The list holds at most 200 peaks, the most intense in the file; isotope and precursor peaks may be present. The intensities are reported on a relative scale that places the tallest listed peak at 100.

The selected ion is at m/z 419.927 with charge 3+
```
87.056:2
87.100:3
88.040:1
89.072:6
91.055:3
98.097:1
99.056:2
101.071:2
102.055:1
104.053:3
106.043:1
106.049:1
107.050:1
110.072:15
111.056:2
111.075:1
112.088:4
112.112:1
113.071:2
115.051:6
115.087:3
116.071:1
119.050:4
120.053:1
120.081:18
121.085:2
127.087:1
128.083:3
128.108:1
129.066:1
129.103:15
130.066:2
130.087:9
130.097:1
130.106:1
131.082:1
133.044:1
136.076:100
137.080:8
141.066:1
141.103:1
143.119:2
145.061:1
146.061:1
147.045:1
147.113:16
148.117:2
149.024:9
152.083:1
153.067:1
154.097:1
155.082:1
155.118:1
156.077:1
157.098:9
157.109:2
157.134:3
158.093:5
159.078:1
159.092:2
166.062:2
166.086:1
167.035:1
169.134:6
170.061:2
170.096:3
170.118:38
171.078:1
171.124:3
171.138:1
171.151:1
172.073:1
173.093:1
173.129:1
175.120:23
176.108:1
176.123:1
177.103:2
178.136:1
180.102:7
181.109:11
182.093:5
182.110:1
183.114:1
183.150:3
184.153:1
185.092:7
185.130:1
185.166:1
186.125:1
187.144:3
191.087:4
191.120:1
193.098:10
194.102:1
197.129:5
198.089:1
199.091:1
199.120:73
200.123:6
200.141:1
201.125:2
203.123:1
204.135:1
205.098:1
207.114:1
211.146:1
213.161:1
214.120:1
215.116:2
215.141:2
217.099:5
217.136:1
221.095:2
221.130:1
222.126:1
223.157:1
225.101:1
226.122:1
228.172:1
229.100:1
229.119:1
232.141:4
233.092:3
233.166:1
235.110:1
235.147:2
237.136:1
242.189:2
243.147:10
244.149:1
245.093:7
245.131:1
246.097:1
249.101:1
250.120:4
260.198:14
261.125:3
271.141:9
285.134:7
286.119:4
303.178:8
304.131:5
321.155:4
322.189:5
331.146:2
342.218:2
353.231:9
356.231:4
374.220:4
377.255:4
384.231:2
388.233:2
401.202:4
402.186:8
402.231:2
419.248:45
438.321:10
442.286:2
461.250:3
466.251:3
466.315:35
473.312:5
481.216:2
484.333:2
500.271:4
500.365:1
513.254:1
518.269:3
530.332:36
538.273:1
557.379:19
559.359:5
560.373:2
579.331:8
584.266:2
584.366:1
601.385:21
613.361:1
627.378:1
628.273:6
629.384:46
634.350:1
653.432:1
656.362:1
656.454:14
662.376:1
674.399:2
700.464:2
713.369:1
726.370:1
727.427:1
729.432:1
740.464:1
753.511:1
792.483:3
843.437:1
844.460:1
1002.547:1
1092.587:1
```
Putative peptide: RPVLYVGGGVLK
Estimated confidence: 0.99
Other candidates: none
PTMs: none; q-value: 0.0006; Source protein: Acetolactate synthase (ilvB2, A0ABY3YXL5); Taxon: Streptomyces rimosus; Neutral mass: 1256.759 Da; Order not shown by the fragments: R1-V3, G8-V10
Peak identities: 112.088 (imm. R-NH3) | 129.103 (y1-H2O) | 130.087 (y1-NH3) | 136.076 (imm. Y) | 137.080 (imm. Y iso1) | 147.113 (y1) | 148.117 (y1 iso1) | 172.073 (int(GGG)) | 214.120 (int(VGG)) | 237.136 (b2-NH3) | 242.189 (y2-H2O) | 260.198 (y2) | 271.141 (int(VGGG)) | 353.231 (b3) | 384.231 (b7-H2O^2+) | 438.321 (a4) | 466.315 (b4) | 473.312 (y5) | 530.332 (y6) | 601.385 (a5) | 629.384 (b5)

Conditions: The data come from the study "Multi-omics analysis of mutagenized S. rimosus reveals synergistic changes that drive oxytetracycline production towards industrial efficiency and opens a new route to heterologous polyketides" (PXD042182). Species of origin: Streptomyces rimosus subsp. rimosus. Sample details: material: cells. The sample was digested using trypsin. The data come from Q Exactive HF. Where isotope peaks gave a fragment's charge, it was converted to its singly charged m/z.